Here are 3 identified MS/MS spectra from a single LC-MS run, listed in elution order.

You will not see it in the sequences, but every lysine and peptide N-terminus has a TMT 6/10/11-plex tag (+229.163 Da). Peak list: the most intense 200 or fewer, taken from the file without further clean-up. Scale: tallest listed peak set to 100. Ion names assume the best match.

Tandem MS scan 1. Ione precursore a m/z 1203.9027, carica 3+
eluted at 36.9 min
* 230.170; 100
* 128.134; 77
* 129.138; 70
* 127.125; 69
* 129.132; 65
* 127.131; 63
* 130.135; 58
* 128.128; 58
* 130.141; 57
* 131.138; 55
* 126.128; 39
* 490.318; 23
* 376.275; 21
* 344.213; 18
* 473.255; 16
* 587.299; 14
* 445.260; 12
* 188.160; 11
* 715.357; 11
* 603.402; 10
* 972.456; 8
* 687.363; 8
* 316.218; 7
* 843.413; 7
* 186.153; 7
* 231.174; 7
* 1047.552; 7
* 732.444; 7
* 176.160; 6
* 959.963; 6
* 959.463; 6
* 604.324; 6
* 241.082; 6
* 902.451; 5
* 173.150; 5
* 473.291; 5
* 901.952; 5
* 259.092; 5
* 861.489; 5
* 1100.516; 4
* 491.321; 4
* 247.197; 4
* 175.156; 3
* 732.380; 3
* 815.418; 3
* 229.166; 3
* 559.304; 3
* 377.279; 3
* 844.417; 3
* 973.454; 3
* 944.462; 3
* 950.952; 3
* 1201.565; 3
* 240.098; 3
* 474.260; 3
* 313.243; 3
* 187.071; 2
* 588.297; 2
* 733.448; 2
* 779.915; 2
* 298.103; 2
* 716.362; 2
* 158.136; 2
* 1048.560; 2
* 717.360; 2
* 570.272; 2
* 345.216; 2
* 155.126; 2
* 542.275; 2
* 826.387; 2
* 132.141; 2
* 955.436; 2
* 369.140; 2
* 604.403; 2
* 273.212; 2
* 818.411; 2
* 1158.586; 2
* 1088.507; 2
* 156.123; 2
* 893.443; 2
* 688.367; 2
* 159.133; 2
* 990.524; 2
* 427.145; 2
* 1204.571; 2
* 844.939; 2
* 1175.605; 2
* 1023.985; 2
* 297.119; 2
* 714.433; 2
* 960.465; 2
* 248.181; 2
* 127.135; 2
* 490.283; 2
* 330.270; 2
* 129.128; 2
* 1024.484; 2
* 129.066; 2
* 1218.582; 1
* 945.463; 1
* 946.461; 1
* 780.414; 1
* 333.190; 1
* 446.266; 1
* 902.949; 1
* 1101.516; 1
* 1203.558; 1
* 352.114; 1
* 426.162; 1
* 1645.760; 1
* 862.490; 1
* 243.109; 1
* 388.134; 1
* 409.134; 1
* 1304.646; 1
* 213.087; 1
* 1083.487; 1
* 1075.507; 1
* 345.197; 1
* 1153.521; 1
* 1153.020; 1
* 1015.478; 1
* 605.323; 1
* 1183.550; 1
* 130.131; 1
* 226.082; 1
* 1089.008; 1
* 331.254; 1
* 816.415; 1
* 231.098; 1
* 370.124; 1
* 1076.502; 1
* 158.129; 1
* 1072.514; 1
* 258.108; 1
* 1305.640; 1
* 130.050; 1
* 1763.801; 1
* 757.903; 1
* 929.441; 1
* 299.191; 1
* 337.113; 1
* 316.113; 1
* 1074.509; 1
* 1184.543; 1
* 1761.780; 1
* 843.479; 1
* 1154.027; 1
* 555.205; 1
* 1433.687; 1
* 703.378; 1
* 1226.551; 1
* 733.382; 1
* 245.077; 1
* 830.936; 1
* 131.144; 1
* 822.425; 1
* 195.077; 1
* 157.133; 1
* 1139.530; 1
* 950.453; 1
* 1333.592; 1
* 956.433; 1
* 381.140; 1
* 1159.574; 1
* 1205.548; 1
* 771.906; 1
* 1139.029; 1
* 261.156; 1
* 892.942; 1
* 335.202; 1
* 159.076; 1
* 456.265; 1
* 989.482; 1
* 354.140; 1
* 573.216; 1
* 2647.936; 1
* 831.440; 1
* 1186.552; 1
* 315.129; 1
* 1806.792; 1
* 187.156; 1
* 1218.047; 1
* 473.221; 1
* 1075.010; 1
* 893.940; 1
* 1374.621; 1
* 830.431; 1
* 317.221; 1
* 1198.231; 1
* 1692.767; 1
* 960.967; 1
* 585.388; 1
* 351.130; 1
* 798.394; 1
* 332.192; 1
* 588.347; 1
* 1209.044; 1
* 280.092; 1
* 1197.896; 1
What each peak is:
ion	m/z
y1	376.28
y2	490.32
y3	603.40
y4	732.44
y5	861.49
y6	990.52
y7	1047.55
y8	1175.61
y9	1304.65
y10	1433.69
y13	1806.79
b1	344.21
b2	473.26
b3	587.30
b4	715.36
b5	843.41
b6	972.46
b7	1100.52
b8	1201.57
b9++	779.92
b11++	901.95
b12++	959.46
b13++	1023.99
b14++	1088.51
b15++	1153.02
b19++	1374.62
y2-NH3	473.29
y3-H2O	585.39
y4-H2O	714.43
y5-H2O	843.48
y8-NH3	1158.59
b3-NH3	570.27
b5-NH3	826.39
b6-NH3	955.44
b7-NH3	1083.49
b8-H2O	1183.55
b11-H2O++	892.94
b11-NH3++	893.44
b12-H2O++	950.45
b12-NH3++	950.95
b13-NH3++	1015.48
b16-NH3++	1209.04
a1	316.22
a2	445.26
a3	559.30
a4	687.36
a5	815.42
a6	944.46
parent-NH3+++	1197.90
internal GE-CO	159.08
internal GE	187.07
internal EE-CO	231.10
internal QE-H2O	240.10
internal EE-H2O	241.08
internal NQ	243.11
internal ED	245.08
internal QE	258.11
internal EE	259.09
internal EQG-H2O	297.12
internal GEE-H2O	298.10
internal EQG	315.13
internal GEE	316.11
internal EEE-H2O	370.12
internal EEE	388.13
internal TKED	703.38
internal KEDD	717.36
intact tag	230.17
tag reporter	126.13
tag reporter	127.13
tag reporter	127.13
tag reporter	127.14
tag reporter	128.13
tag reporter	128.13
tag reporter	129.13
tag reporter	129.13
tag reporter	129.14
tag reporter	130.13
tag reporter	130.14
tag reporter	130.14
tag reporter	131.14
tag reporter	131.14
tag reporter 13C	132.14
intact tag 13C	231.17
a1 13C	317.22
b1 13C	345.22
y1 13C	377.28
a2 13C	446.27
b2 13C	474.26
y2 13C	491.32
b3 13C	588.30
y3 13C	604.40
a4 13C	688.37
b4 13C	716.36
y4 13C	733.45
b9++ 13C	780.41
a5 13C	816.42
b5 13C	844.42
y5 13C	862.49
b11-NH3++ 13C	893.94
b11++ 13C	902.45
b11++ 13C2	902.95
a6 13C	945.46
a6 13C2	946.46
b6-NH3 13C	956.43
b12++ 13C	959.96
b12++ 13C2	960.47
b12++ 13C3	960.97
b6 13C	973.45
b13++ 13C	1024.48
y7 13C	1048.56
b14++ 13C	1089.01
b7 13C	1101.52
b15++ 13C	1153.52
b15++ 13C2	1154.03
b8-H2O 13C	1184.54
parent-NH3+++ 13C	1198.23
y9 13C	1305.64
Proposed sequence: NENQQEQTKEDDEEEEQGEEEINK at M+1
Confidence: 99%

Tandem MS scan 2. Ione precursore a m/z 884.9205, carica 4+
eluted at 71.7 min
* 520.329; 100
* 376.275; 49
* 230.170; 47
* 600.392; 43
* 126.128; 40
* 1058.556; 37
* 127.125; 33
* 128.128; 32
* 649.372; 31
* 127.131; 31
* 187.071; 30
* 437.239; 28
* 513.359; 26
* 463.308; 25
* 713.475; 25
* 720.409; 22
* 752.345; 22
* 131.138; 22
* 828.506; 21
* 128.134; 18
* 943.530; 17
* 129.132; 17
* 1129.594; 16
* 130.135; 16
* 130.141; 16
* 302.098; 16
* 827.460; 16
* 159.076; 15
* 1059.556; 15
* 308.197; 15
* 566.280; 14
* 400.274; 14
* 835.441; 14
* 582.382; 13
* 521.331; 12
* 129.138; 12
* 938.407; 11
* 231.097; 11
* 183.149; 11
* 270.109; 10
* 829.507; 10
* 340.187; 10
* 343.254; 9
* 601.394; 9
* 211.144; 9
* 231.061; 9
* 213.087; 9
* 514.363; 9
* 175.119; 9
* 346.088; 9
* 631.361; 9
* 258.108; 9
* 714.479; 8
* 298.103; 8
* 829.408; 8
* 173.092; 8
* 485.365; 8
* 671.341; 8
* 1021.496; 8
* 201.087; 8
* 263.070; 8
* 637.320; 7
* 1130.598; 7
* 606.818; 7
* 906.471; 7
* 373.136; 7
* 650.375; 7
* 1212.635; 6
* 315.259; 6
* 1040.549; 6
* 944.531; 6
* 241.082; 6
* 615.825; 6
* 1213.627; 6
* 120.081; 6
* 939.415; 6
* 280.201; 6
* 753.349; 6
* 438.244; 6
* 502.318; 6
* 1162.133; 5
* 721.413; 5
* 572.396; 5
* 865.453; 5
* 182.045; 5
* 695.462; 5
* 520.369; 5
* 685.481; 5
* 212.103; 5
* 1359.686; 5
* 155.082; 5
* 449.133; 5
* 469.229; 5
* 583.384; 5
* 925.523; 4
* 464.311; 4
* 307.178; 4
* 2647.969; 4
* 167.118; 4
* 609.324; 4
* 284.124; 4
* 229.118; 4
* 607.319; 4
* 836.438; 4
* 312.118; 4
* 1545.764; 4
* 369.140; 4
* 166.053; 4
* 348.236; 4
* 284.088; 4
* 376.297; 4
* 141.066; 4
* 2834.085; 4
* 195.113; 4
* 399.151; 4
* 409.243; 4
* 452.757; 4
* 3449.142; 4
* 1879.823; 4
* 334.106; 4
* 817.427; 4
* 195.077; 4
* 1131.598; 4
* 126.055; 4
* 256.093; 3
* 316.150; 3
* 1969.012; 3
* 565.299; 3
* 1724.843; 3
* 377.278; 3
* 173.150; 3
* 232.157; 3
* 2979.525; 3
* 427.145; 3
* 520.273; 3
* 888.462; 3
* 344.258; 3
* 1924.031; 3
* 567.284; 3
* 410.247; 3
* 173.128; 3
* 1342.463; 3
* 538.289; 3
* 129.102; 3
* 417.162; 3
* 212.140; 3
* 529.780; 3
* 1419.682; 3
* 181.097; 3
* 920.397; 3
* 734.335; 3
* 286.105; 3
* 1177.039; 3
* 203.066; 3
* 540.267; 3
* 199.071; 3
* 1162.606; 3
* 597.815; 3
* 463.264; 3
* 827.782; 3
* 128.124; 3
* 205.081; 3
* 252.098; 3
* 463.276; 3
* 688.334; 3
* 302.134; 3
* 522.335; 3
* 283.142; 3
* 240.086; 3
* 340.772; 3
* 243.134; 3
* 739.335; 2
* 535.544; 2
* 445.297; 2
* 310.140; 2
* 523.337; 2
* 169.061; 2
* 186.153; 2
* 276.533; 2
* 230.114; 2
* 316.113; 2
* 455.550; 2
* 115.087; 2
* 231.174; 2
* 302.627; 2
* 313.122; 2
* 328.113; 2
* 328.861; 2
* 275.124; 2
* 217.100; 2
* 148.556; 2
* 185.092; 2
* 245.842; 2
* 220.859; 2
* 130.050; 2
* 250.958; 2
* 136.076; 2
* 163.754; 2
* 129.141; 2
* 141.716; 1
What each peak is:
ion	m/z
y1	376.28
y2	463.31
y2++	232.16
y3	520.33
y4	649.37
y5	720.41
y6	835.44
y7	906.47
y8	1021.50
y14++	829.41
b1	343.25
b2	400.27
b3	513.36
b4	600.39
b5	713.48
b6	828.51
b7	943.53
b8	1058.56
b9	1129.59
b11	1359.69
y2-H2O	445.30
y3-H2O	502.32
y4-H2O	631.36
y6-H2O	817.43
y7-H2O	888.46
b4-H2O	582.38
b5-H2O	695.46
b7-H2O	925.52
b8-H2O	1040.55
b10-H2O	1212.64
a1	315.26
a3	485.37
a4	572.40
a5	685.48
internal AT-H2O	155.08
internal DA-CO	159.08
internal PP-CO	167.12
internal AT	173.09
internal PL-CO	183.15
internal DA	187.07
internal PP	195.11
internal EA	201.09
internal DD-CO	203.07
internal PL	211.14
internal TE-H2O	213.09
internal ID	229.12
internal DD	231.06
internal TE	231.10
internal LE	243.13
internal ADA	258.11
internal DM[Oxidation]	263.07
internal ATE-H2O	284.12
internal EAD-H2O	298.10
internal DDA	302.10
internal ATE	302.13
internal PPL	308.20
internal EAD	316.11
internal SID	316.15
internal ADM[Oxidation]	334.11
internal PLE	340.19
internal DDD	346.09
internal ADAD	373.14
internal DATE	417.16
internal PPLE	437.24
internal DADM[Oxidation]	449.13
internal PLEE	469.23
internal PLEEA	540.27
internal PPLEE	566.28
internal PPLEEA	637.32
intact tag	230.17
tag reporter	126.13
tag reporter	127.13
tag reporter	127.13
tag reporter	128.12
tag reporter	128.13
tag reporter	128.13
tag reporter	129.13
tag reporter	129.14
tag reporter	129.14
tag reporter	130.14
tag reporter	130.14
tag reporter	131.14
intact tag 13C	231.17
b1 13C	344.26
y1 13C	377.28
internal PPLE 13C	438.24
y2 13C	464.31
b3 13C	514.36
y3 13C	521.33
y3 13C2	522.34
internal PPLEE 13C	567.28
b4-H2O 13C	583.38
b4 13C	601.39
y4 13C	650.38
b5 13C	714.48
y5 13C	721.41
b6 13C	829.51
y6 13C	836.44
b7 13C	944.53
b8 13C	1059.56
b9 13C	1130.60
b9 13C2	1131.60
Proposed sequence: LGLSIDDDATEADADM[Oxidation]PPLEEADADAEGSK at M+1
Confidence: 95%

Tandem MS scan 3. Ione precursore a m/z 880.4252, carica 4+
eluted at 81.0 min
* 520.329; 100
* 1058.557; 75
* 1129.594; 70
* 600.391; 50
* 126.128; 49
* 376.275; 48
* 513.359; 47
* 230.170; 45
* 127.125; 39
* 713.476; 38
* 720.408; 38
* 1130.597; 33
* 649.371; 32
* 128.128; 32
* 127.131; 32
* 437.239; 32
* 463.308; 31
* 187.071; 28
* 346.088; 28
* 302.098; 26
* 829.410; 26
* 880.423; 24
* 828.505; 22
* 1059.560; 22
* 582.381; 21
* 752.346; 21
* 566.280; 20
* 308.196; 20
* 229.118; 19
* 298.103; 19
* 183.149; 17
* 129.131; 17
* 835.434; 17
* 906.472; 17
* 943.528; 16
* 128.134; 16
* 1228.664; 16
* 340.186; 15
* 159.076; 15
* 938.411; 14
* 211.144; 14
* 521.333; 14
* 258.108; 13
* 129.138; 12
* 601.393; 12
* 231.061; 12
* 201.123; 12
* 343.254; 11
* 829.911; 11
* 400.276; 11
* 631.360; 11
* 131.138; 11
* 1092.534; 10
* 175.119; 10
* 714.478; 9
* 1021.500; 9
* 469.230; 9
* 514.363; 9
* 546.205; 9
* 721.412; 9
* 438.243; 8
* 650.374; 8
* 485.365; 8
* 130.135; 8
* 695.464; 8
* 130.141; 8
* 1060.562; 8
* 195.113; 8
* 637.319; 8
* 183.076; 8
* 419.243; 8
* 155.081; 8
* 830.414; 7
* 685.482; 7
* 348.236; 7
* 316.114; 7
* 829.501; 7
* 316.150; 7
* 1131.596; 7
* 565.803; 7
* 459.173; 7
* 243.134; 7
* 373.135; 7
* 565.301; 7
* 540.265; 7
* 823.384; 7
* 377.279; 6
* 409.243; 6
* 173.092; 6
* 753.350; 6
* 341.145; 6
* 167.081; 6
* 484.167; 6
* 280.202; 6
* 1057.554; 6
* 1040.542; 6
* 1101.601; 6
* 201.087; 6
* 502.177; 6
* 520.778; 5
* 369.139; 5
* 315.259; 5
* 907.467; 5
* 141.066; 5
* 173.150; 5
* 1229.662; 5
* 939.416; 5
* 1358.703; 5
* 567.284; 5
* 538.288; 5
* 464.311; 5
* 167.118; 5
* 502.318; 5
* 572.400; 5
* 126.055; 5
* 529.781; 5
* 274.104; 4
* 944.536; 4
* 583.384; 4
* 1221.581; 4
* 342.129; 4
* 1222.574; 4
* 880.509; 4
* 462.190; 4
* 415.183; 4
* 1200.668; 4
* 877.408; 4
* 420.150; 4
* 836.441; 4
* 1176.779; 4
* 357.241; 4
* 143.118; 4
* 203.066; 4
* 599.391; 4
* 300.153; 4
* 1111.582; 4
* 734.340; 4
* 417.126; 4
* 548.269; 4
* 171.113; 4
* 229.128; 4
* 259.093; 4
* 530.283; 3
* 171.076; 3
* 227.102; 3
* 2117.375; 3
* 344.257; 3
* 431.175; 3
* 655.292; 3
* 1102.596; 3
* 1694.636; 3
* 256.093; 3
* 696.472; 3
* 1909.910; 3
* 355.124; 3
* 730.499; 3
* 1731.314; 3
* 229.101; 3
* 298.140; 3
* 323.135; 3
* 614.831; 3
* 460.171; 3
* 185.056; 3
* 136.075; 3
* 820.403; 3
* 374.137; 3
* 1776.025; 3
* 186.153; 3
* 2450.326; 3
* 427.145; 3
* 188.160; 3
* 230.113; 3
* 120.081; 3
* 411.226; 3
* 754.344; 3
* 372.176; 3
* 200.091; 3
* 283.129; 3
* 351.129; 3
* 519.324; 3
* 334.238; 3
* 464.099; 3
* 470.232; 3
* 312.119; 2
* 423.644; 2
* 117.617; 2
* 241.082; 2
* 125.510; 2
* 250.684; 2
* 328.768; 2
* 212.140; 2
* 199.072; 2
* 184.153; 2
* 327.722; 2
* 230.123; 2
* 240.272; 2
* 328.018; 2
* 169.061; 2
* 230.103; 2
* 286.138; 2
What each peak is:
ion	m/z
y1	376.28
y2	463.31
y3	520.33
y4	649.37
y5	720.41
y6	835.43
y7	906.47
y8	1021.50
y9	1092.53
y10	1221.58
y14++	829.41
b1	343.25
b2	400.28
b3	513.36
b4	600.39
b5	713.48
b6	828.51
b7	943.53
b8	1058.56
b9	1129.59
b10	1228.66
y3-H2O	502.32
y4-H2O	631.36
y14-H2O++	820.40
b4-H2O	582.38
b5-H2O	695.46
b8-H2O	1040.54
b9-H2O	1111.58
a1	315.26
a3	485.37
a4	572.40
a5	685.48
a9	1101.60
a10	1200.67
internal GL-CO	143.12
internal DA-CO	159.08
internal PP-CO	167.12
internal GL	171.11
internal EA-CO	173.09
internal EA-H2O	183.08
internal PL-CO	183.15
internal DA	187.07
internal PP	195.11
internal EA	201.09
internal LS	201.12
internal DD-CO	203.07
internal PL	211.14
internal MP	229.10
internal ID	229.12
internal DD	231.06
internal EE-H2O	241.08
internal LE	243.13
internal EGS-H2O	256.09
internal ADA	258.11
internal EE	259.09
internal EGS	274.10
internal DAV	286.14
internal EAD-H2O	298.10
internal SID-H2O	298.14
internal AVE	300.15
internal DDA	302.10
internal PPL	308.20
internal EAD	316.11
internal SID	316.15
internal PLE	340.19
internal DDD	346.09
internal LEE	372.18
internal ADAD	373.14
internal DAVE	415.18
internal DDDA	417.13
internal SIDD	431.18
internal PPLE	437.24
internal IDDD	459.17
internal PLEE	469.23
internal PLEEA	540.27
internal PPLEE	566.28
internal PPLEEA	637.32
internal PLEEAD	655.29
intact tag	230.17
tag reporter	126.13
tag reporter	127.13
tag reporter	127.13
tag reporter	128.13
tag reporter	128.13
tag reporter	129.13
tag reporter	129.14
tag reporter	130.14
tag reporter	130.14
tag reporter	131.14
internal PL-CO 13C	184.15
b1 13C	344.26
internal ADAD 13C	374.14
y1 13C	377.28
internal PPLE 13C	438.24
y2 13C	464.31
internal PLEE 13C	470.23
b3 13C	514.36
y3 13C	521.33
internal PPLEE 13C	567.28
b4-H2O 13C	583.38
b4 13C	601.39
y4 13C	650.37
b5-H2O 13C	696.47
b5 13C	714.48
y5 13C	721.41
b6 13C	829.50
y14++ 13C	829.91
y14++ 13C2	830.41
y6 13C	836.44
y7 13C	907.47
b7 13C	944.54
b8 13C	1059.56
b8 13C2	1060.56
a9 13C	1102.60
b9 13C	1130.60
b9 13C2	1131.60
b10 13C	1229.66
Proposed sequence: LGLSIDDDAVEADADMPPLEEADADAEGSK at M+1
Confidence: 99%

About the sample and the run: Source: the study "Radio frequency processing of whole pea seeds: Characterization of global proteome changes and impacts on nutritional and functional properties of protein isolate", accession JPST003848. Sample organism: Lathyrus oleraceus subsp. oleraceus. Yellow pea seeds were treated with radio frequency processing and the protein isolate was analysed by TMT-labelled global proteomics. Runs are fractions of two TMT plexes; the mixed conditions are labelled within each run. Sample details: material: seed protein isolate. Cleaved with trypsin. Peptides were fragmented with HCD and the spectra were recorded on Q Exactive.